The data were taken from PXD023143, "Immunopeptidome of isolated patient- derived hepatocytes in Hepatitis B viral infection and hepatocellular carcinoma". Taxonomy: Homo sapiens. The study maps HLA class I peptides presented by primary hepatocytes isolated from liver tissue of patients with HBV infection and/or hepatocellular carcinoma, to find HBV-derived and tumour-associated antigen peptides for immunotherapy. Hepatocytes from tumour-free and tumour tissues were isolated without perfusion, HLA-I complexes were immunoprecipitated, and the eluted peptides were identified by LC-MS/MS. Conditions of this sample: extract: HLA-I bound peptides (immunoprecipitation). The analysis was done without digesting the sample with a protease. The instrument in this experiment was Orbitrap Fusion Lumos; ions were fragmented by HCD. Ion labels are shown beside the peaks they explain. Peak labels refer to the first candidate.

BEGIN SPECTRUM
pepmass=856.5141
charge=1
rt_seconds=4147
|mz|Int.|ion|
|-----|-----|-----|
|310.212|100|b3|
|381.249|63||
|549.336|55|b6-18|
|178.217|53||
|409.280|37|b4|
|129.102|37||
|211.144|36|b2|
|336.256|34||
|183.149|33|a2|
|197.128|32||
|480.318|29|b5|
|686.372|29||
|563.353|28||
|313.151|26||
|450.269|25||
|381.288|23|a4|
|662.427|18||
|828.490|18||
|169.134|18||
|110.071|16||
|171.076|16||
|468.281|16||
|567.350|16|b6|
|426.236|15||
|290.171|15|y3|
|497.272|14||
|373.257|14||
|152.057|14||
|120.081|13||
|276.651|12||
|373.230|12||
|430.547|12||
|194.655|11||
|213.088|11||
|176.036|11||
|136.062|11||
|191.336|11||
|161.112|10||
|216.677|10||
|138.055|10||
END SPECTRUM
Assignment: LPVVASGTL
Chance of being right: 0.80
Runners-up: LPVGLSLSA - 0.15
Different peptides fit this precursor.